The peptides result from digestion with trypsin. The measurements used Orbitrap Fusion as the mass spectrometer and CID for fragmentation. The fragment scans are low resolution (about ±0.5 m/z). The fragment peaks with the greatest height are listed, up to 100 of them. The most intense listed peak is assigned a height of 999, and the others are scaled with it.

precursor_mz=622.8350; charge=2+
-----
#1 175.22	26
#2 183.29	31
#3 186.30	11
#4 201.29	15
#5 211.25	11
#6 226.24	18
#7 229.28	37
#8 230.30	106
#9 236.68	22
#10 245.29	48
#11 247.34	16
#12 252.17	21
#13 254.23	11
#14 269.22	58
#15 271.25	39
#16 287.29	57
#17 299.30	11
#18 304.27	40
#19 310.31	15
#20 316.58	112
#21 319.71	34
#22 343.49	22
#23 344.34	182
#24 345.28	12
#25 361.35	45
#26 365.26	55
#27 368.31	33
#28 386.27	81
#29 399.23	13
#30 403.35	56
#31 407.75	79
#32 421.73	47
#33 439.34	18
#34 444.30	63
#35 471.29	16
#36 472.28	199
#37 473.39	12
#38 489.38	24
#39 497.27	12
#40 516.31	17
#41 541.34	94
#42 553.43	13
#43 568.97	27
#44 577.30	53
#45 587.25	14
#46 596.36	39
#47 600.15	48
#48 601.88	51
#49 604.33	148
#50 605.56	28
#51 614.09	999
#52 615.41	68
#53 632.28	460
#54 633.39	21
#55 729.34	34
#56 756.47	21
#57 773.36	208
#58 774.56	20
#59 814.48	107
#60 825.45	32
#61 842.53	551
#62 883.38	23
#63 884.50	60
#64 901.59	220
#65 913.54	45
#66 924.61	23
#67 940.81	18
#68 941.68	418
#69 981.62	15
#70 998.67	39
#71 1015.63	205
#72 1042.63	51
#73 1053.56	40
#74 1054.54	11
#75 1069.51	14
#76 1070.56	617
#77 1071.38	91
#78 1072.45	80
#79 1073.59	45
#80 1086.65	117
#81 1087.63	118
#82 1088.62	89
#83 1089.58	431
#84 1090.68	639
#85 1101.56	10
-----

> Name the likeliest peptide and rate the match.
(tmt)-NQC(cam)PIVER, probability 0.99

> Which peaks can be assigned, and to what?
  175.22 y1 +R
  304.27 y2 +E
  403.35 y3 +V
  773.36 y6 +C(cam)PI
  901.59 y7 +Q
  344.34 b1 +(tmt)-N
  472.28 b2 +Q
  632.28 b3 +C(cam)
  729.34 b4 +P
  842.53 b5 +I
  941.68 b6 +V
  1070.56 b7 +E
  287.29 y2-17
  386.27 y3-17
  596.36 y5-17
  756.47 y6-17
  884.50 y7-17
  615.41 b3-17
  825.45 b5-17
  924.61 b6-17
  1053.56 b7-17
  444.30 a2
  604.33 a3
  814.48 a5
  913.54 a6
  1042.63 a7
  614.09 p-18(2+)
  473.39 b2 13C
  633.39 b3 13C
  774.56 y6 13C
  1054.54 b7-17 13C
  1071.38 b7 13C

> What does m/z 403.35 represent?
The signal at m/z 403.35 is annotated y3: the last 3 residues (VER), charge 1+.

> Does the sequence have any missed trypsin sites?
Zero missed sites.